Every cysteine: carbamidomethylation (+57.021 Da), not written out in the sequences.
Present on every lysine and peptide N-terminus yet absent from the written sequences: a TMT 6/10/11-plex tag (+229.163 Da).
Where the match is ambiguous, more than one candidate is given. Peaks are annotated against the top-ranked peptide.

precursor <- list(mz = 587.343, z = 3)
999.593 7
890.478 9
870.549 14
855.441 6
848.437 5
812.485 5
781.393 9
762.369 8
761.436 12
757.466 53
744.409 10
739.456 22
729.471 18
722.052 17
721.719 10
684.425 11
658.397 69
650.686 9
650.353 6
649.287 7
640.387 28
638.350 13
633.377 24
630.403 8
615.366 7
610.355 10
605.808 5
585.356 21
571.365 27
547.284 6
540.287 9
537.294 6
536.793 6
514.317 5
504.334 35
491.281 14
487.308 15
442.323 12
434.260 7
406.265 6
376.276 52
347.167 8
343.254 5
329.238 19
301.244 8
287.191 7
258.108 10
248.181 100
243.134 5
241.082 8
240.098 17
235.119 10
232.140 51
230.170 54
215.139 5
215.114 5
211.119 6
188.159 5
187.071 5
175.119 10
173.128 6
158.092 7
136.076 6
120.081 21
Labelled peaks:
376.276 → y1
504.334 → y2
633.377 → y3
761.436 → y4
890.478 → y5
329.238 → b1
442.323 → b2
571.365 → b3
658.397 → b4
757.466 → b5
870.549 → b6
999.593 → b7
487.308 → y2-NH3
615.366 → y3-H2O
744.409 → y4-NH3
640.387 → b4-H2O
739.456 → b5-H2O
301.244 → a1
630.403 → a4
729.471 → a5
215.139 → internal LE-CO
240.098 → internal EQ-H2O
243.134 → internal LE
258.108 → internal EQ
230.170 → tag ion
Putative peptide: VLESVIEQEQK
Confidence: almost certain, 99%
Could also be: none in contention
Modified residues: only the fixed ones
Molecular formula: C72[13C]8H136N16[15N]2O25
Calculated mass: 1759.0133 Da
Explained intensity: 54%
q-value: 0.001
From protein: Retinoblastoma-like protein 2 (RBL2, Q08999)
Protein positions: 502-512
Measured neutral mass: 1759.007 Da
Order not fixed by the main ion series: none

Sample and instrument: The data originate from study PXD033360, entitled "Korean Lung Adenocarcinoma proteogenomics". The sample was sourced from Homo sapiens. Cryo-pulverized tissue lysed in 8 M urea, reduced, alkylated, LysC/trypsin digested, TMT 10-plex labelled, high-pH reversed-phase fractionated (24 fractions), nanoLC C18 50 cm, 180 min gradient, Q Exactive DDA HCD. Experimental condition: material: lung tissue; clinical group: never-smoker lung adenocarcinoma without EGFR or ALK alteration; extract: tryptic peptides, high-pH reversed-phase fraction, global proteome; fraction: 10. Digest: trypsin. The peptide ions were fragmented by HCD; the mass spectrometer was Q Exactive.